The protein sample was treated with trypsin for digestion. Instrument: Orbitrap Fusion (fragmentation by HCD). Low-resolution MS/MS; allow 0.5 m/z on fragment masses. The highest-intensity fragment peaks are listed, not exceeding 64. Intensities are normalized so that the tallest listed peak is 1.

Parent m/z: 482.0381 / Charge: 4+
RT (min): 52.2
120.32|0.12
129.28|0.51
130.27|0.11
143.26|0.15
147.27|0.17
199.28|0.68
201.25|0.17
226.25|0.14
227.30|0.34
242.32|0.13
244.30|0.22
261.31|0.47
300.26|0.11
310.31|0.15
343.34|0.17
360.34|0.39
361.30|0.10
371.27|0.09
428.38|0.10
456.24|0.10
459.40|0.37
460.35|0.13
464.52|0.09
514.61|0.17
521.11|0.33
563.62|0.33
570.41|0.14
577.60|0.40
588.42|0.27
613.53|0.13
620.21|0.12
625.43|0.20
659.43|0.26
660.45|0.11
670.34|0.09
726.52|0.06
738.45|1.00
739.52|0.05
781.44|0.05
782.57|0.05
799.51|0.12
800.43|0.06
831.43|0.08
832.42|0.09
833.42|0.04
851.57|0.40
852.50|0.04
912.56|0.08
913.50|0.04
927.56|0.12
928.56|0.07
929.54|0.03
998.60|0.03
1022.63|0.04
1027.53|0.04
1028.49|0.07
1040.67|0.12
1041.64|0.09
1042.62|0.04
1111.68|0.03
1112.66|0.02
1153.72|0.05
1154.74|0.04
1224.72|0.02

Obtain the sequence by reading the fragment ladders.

At charge 4+, a precursor m/z of 482.0381 gives a neutral mass of 1924.123 Da.

y ladder, read from the C-terminal end, beginning with water plus a proton (19.018):
y1 147.27: +128.25 = K/Q
y2 261.31: +114.04 = N
y3 360.34: +99.03 = V
y4 459.40: +99.06 = V
y5 588.42: +129.02 = E
y6 659.43: +71.01 = A
y ion 998.60: +339.17 = residues left unassigned
From the last y ion to the whole peptide (MH+): 926.53 = residues left unassigned

b series, N-terminal end first, starting from the mass of a proton (1.007):
b2 242.32: +241.31 = a gap, perhaps K/Q + L/I
b ion 428.38: +186.06 = a gap, perhaps W, or A + D, or E + G, or S + V
b ion 670.34: +241.96 = a gap, perhaps E + L/I, or K/Q + N
b ion 799.51: +129.17 = E
b ion 927.56: +128.05 = K/Q
b ion 1040.67: +113.11 = L/I
b ion 1153.72: +113.05 = L/I

The complement of y 659.43 lies 112.99 from b 1153.72: L/I

That gives <241.31><186.06><241.96>E(K/Q)LLLAEVVN(K/Q); these steps do not settle the rest. L = Leu or Ile.

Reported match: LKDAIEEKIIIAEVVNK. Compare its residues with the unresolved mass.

Gap 241.31 -> LK (241.179)
Gap 186.06 -> DA (186.064)
Gap 241.96 -> IE (242.127)
Peptide mass: 1924.124 Da (calculated).

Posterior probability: 99%
Marked peaks: 129.28: y_1-H2O, 261.31: y_2, 577.60: b_10++, 360.34: y_3, 459.40: y_4, 563.62: y_10++, 521.11: b_9++, 588.42: y_5, 659.43: y_6, 244.30: y_2-NH3, 147.27: y_1, 343.34: y_3-NH3, 310.31: b_8+++, 570.41: y_5-H2O, 460.35: y_4 isotope, 242.32: b_2, 1040.67: b_9, 799.51: b_7, 927.56: b_8, 660.45: y_6 isotope, 361.30: y_3 isotope, 428.38: b_4, 464.52: b_8++, 670.34: b_6, 1041.64: b_9 isotope, 928.56: b_8 isotope, 800.43: b_7 isotope, 1153.72: b_10, 781.44: b_7-H2O, 1154.74: b_10 isotope, 1022.63: b_9-H2O, 998.60: y_9